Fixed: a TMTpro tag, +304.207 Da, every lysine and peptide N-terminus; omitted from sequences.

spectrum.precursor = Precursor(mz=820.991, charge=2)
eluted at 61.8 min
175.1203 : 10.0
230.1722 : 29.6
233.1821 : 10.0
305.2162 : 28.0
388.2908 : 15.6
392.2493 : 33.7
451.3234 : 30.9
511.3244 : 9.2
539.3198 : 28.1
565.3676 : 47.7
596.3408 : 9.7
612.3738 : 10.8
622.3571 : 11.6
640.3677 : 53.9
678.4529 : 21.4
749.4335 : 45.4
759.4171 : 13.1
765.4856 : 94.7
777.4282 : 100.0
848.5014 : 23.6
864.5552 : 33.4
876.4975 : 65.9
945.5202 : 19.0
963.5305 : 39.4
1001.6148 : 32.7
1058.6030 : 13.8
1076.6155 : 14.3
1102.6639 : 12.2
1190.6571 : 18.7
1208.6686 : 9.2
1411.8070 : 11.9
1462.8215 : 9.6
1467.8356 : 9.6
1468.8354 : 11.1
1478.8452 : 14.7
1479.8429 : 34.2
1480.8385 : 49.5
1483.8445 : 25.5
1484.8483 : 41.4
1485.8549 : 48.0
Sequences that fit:
* SFTHVSINK - confident
Mods: only the fixed ones | Formula: C62[13C]14H123N15[15N]4O20 | Calculated mass: 1639.9543 Da | Bond coverage: 8 of 8 | Protein: Leucine-rich glioma-inactivated protein 1 (Lgi1, Q9JIA1) | Organism: Mus musculus | Stretches of unproven order: none
Marked peaks: 451.3234 y1; 565.3676 y2; 678.4529 y3; 765.4856 y4; 864.5552 y5; 1001.6148 y6; 1102.6639 y7; 392.2493 b1; 539.3198 b2; 640.3677 b3; 777.4282 b4; 876.4975 b5; 963.5305 b6; 1076.6155 b7; 1190.6571 b8; 622.3571 b3-H2O; 759.4171 b4-H2O; 945.5202 b6-H2O; 1058.6030 b7-H2O; 511.3244 a2; 612.3738 a3; 749.4335 a4; 848.5014 a5; 305.2162 whole tag

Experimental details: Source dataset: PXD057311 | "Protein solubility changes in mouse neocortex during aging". The sample was taken from Mus musculus. Sample conditions: run type: fraction series; material: neocortex; fraction: basic pH fraction 20. The digesting enzyme was trypsin. Data were collected with HCD fragmentation on Orbitrap Exploris 480.